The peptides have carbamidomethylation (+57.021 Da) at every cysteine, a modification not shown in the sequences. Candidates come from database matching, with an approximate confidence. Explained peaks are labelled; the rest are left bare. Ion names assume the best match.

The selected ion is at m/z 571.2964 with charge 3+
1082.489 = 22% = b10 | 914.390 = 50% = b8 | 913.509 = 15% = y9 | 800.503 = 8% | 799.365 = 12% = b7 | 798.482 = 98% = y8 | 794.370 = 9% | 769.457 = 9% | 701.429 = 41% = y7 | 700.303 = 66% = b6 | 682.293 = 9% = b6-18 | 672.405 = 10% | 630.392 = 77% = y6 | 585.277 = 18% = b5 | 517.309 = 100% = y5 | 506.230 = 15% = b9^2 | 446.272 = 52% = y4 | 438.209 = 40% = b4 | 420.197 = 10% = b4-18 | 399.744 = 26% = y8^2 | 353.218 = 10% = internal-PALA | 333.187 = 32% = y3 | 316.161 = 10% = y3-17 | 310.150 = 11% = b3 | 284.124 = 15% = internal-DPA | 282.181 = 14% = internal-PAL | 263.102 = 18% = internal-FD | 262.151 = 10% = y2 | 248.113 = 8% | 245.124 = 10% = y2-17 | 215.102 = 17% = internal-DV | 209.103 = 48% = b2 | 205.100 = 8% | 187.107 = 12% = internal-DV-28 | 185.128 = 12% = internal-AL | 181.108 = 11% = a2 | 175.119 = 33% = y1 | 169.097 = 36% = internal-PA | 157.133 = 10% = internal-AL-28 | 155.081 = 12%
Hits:
1) HATQFDVDPALALASR (0.99)
Chemical formula: C75H118N22O24
Monoisotopic mass: 1710.8689 Da
Error: -0.9 ppm
Backbone bonds with an ion: 14 of 15
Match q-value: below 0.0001
Taxon: Ruegeria pomeroyi
Stretches of unproven order: H1-A2

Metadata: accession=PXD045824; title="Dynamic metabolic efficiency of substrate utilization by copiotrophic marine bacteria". Species listed for the study: Alteromonas macleodii and Ruegeria pomeroyi DSS-3. The sample: strain: DSS-3; material: cells; medium: acetate. Digestion enzyme: trypsin. These spectra were measured on Orbitrap Fusion.